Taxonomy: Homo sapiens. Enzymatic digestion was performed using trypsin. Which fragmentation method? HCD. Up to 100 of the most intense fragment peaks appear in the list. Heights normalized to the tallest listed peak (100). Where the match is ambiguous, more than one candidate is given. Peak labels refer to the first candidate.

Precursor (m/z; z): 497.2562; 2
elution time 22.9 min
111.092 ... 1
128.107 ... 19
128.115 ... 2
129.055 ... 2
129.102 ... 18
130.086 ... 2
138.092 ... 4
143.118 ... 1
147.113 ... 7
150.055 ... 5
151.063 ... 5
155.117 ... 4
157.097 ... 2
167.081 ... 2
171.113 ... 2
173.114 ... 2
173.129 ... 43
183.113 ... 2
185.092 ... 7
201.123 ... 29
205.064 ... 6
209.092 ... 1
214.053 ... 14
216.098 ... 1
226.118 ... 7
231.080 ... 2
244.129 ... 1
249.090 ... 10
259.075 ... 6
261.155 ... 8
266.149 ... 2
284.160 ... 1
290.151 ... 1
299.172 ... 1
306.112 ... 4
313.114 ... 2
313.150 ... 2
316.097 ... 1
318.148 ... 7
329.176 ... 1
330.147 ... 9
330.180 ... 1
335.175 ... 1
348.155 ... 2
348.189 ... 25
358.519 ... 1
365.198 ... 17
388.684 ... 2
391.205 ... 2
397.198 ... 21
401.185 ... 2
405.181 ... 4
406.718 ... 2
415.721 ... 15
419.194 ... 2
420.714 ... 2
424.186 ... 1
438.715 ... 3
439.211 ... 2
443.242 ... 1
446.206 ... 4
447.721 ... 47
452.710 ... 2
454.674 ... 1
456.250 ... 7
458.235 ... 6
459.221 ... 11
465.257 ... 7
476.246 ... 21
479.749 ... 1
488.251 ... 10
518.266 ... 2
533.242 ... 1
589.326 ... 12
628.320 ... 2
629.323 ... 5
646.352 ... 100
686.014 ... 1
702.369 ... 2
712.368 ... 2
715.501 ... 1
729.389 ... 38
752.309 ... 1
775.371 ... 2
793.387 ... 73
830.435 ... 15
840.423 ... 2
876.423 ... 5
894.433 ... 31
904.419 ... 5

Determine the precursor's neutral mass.
Neutral mass: 992.498 Da; formula: (m/z − 1.00728) × 2.

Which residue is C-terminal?
It is lysine (K).

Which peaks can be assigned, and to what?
{"y(1)+ +K": 147.113, "y(2)+ +N": 261.155, "y(3)+ +S": 348.189, "y(4)+ +Q": 476.246, "y(5)+ +L": 589.326, "y(6)+ +G": 646.352, "y(7)+ +M[+15.9949]": 793.387, "y(7)++": 397.198, "y(8)+ +T": 894.433, "y(8)++": 447.721, "b(2)+ +VT": 201.123, "b(3)+ +M[+15.9949]": 348.155, "b(4)+ +G": 405.181, "b(5)+ +L": 518.266, "y(1)-H2O+": 129.102, "y(1)-NH3+": 130.086, "y(2)-NH3+": 244.129, "y(3)-H2O+": 330.180, "y(4)-H2O+": 458.235, "y(4)-NH3+": 459.221, "y(6)-NH3+": 629.323, "y(7)-CH4SO+": 729.389, "y(7)-H2O+": 775.371, "y(7)-CH4SO++": 365.198, "y(7)-NH3++": 388.684, "y(8)-CH4SO+": 830.435, "y(8)-H2O+": 876.423, "y(8)-CH4SO++": 415.721, "y(8)-H2O++": 438.715, "y(8)-NH3++": 439.211, "b(2)-H2O+": 183.113, "b(3)-CH4SO+": 284.160, "b(3)-H2O+": 330.147, "b(6)-H2O+": 628.320, "a(2)+": 173.129, "precursor-CH4SO++": 465.257, "precursor-H2O++": 488.251, "int(GL-CO)": 143.118, "int(GL)": 171.113, "int(M[+15.9949]G)": 205.064, "int(QS)": 216.098, "int(TM[+15.9949]-H2O)": 231.080, "int(TM[+15.9949])": 249.090, "int(GLQ)": 299.172, "int(TM[+15.9949]G)": 306.112, "int(M[+15.9949]GL)": 318.148, "int(TM[+15.9949]GL)": 419.194, "int(M[+15.9949]GLQ)": 446.206}

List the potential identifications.
VTM[+15.9949]GLQSNK
Match confidence: 99%

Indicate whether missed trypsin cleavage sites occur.
Zero missed sites.

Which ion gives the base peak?
The peak at m/z 646.352 belongs to y(6)+, i.e. the last 6 residues (GLQSNK), charge 1+.